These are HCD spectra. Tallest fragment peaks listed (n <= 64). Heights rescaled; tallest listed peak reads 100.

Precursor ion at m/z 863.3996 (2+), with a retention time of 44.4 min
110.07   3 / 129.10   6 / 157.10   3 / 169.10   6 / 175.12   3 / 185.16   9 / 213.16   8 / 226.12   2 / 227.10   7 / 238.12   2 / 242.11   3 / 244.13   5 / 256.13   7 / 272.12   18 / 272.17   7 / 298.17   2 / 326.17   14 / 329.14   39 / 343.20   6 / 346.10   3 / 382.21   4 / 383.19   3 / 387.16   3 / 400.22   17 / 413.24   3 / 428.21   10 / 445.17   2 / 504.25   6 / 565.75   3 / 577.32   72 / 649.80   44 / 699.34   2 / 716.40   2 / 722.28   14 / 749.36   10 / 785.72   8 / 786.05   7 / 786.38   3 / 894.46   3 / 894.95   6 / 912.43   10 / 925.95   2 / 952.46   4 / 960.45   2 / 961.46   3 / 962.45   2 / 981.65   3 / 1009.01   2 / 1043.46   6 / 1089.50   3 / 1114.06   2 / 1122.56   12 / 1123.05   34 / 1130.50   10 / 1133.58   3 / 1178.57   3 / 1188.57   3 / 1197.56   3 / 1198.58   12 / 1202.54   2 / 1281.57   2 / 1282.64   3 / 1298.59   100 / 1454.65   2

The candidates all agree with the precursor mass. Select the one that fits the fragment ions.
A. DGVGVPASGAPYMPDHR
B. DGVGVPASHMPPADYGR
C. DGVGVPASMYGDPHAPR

Answer C: DGVGVPASMYGDPHAPR. Counting the matched b and y ions gives 11 for A, 10 for B and 15 for C.

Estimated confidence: confident
Fragment assignments: 110.07 [imm(H)], 129.10 [internal-GV-CO], 157.10 [internal-GV], 169.10 [internal-PA], 175.12 [y1], 238.12 [internal-PAS-H2O], 244.13 [a3], 256.13 [internal-PAS], 272.12 [b3], 272.17 [y2], 329.14 [b4], 343.20 [y3], 400.22 [a5], 428.21 [b5], 565.75 [y10++], 577.32 [y5], 649.80 [y12++], 699.34 [y13++], 749.36 [y7], 912.43 [y8], 1043.46 [y9], 1130.50 [y10], 1281.57 [y12-NH3], 1298.59 [y12]